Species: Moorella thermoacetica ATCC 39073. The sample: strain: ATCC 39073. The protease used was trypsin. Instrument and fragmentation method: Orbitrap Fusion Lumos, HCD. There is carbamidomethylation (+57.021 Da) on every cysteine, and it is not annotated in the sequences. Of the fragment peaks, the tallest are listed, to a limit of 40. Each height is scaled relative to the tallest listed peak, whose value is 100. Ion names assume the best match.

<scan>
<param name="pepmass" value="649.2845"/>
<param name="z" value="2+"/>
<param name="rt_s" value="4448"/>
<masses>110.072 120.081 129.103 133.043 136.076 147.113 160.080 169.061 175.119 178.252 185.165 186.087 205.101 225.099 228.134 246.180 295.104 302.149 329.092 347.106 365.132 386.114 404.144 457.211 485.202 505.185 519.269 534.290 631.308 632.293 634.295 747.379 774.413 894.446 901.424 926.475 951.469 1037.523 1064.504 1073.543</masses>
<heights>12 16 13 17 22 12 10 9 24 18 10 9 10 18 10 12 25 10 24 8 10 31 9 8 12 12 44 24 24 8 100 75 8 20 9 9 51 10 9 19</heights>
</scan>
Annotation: 120.081 immonium F, 133.043 immonium C(cam), 169.061 b2-H2O, 175.119 y1, 329.092 b3-H2O, 347.106 b3, 386.114 b4-H2O, 519.269 y4, 634.295 y5, 747.379 y6, 894.446 y7, 951.469 y8
Peptide: EGCGFLN[+0.9840]GWTR, probability 99%
Modifications: deamidation on N7
Share of listed intensity explained: 54%
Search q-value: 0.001
Protein match: Polysulphide reductase, NrfD (Moth_1906, Q2RH83)
Taxon: Moorella thermoacetica
Neutral mass: 1296.554 Da
Stretches of unproven order: E1-C3, G8-T10